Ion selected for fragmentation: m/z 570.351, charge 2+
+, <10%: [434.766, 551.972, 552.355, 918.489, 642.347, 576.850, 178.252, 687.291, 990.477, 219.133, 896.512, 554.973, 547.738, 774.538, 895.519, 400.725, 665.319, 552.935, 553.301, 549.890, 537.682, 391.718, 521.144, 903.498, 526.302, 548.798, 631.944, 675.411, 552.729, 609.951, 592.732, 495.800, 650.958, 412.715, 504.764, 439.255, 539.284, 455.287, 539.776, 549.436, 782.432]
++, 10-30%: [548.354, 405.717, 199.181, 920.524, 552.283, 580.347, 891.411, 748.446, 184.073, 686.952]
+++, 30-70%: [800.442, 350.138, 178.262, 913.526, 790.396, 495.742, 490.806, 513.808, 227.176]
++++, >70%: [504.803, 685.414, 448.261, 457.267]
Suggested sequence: LLIDHRFLL
Estimated confidence: very strong
Lower-ranked matches: nothing close
Intensity explained: 50%
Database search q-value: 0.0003
Source protein: Phosphatidylinositol 4,5-bisphosphate 3-kinase catalytic subunit gamma isoform (PIK3CG, P48736)
Organism: Homo sapiens
Fragment matches: [(199.181, "a2"), (227.176, "b2"), (391.718, "y6-H2O++"), (400.725, "y6++"), (439.255, "b7-H2O++"), (448.261, "b7++"), (455.287, "b4"), (457.267, "y7++"), (495.800, "b8-H2O++"), (504.803, "b8++"), (513.808, "y8++"), (548.354, "y4"), (685.414, "y5"), (748.446, "b6"), (782.432, "y6-H2O"), (800.442, "y6"), (895.519, "b7"), (913.526, "y7")]

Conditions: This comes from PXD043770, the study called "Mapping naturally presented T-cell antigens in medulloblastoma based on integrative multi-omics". In terms of species, the sample is from Homo sapiens. Digestion: none; peptides measured without protease treatment. Instrument: Orbitrap Fusion Lumos, CID.